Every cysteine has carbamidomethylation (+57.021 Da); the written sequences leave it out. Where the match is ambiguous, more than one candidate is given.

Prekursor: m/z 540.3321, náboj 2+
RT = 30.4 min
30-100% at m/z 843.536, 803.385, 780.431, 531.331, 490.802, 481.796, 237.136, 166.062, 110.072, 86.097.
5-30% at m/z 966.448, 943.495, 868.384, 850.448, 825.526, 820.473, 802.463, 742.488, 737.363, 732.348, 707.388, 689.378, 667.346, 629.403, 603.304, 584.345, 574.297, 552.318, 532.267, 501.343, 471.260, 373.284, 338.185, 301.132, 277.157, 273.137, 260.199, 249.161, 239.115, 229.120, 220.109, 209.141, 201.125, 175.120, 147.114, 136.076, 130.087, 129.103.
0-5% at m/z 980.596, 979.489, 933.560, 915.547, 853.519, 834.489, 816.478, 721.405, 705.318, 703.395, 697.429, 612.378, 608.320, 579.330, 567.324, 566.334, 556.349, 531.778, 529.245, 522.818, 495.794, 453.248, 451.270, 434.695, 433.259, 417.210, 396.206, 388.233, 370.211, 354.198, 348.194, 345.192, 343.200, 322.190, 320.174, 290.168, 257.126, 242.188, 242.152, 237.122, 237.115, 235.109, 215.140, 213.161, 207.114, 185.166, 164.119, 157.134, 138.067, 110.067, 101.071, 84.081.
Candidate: VHTLQQLLK (almost certain)
Mods: none; Formula: C49H86N14O13; Error: -0.2 ppm; Explained intensity: 58%; Bond coverage: 8 of 8; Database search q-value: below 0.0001; Protein match: Protein translocase subunit SecA (secA, A0A0T7APW0); Residues: 503-511; Taxon: Prevotella intermedia
Peaks accounted for:
- 84.081: K-NH3 immonium
- 86.097: L/I immonium
- 101.071: Q immonium
- 110.072: H immonium
- 129.103: y1-H2O
- 130.087: y1-NH3
- 147.114: y1
- 209.141: a2
- 215.140: int(TL)
- 237.136: b2
- 239.115: int(HT)
- 242.152: int(LQ)
- 242.188: y2-H2O
- 257.126: int(QQ)
- 260.199: y2
- 290.168: b5(2+)
- 320.174: b3-H2O
- 338.185: b3
- 343.200: int(TLQ)
- 345.192: b6-H2O(2+)
- 354.198: b6(2+)
- 370.211: int(LQQ)
- 373.284: y3
- 433.259: b4-H2O
- 451.270: b4
- 471.260: int(TLQQ)
- 481.796: y8-H2O(2+)
- 490.802: y8(2+)
- 501.343: y4
- 531.331: prec-H2O(2+)
- 579.330: b5
- 612.378: y5-NH3
- 629.403: y5
- 689.378: b6-H2O
- 707.388: b6
- 742.488: y6
- 802.463: b7-H2O
- 820.473: b7
- 825.526: y7-H2O
- 843.536: y7
- 915.547: b8-H2O
- 933.560: b8
- 980.596: y8
Probably mixed in: LYAEAGWNR (2+), giving y1 175.120, b2 277.157, b3 348.194, y4 532.267, y5 603.304, y6 732.348, y7 803.385, y8 966.448

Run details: In terms of species, the sample is from Prevotella intermedia ATCC 25611 = DSM 20706. Sample details: strain: ATCC 25611. Cleaved with trypsin. Spectra from Orbitrap Fusion Lumos.